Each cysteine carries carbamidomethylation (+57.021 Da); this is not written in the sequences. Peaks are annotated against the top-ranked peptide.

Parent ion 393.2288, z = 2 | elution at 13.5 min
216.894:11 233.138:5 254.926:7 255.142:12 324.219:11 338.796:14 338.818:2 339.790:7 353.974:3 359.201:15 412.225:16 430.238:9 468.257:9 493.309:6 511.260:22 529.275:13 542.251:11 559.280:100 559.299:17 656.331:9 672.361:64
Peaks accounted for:
359.201,y3
430.238,y4
559.280,y5
672.361,y6
255.142,y2-NH3
412.225,y4-H2O
542.251,y5-NH3
Candidates:
1. LLEASPR - 99%
Mass error: -1.6 ppm | Bond coverage: 4 of 6 | Protein: Protein FAM151A (FAM151A, F1N3E9) | Organism: Bos taurus | Neutral mass: 784.443 Da

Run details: This sample is of Bos taurus origin. The study follows proteome changes across preimplantation development of bovine embryos produced in vivo in superovulated, inseminated donor cows. Pools of embryos at successive stages (8-12 cell, morula, compact morula, blastocyst in these runs) were compared by label-free spectral counting, with pairwise comparisons between consecutive stages. Embryo pools lysed, reduced, alkylated and Trypsin/LysC digested with PreOmics iST kit; one embryo-equivalent (~300 ng) on Aurora C18 nanoLC column, 120 min gradient, timsTOF Pro DDA-PASEF; spectral counting quantification. Proteolytic enzyme: trypsin. Recorded on timsTOF Pro.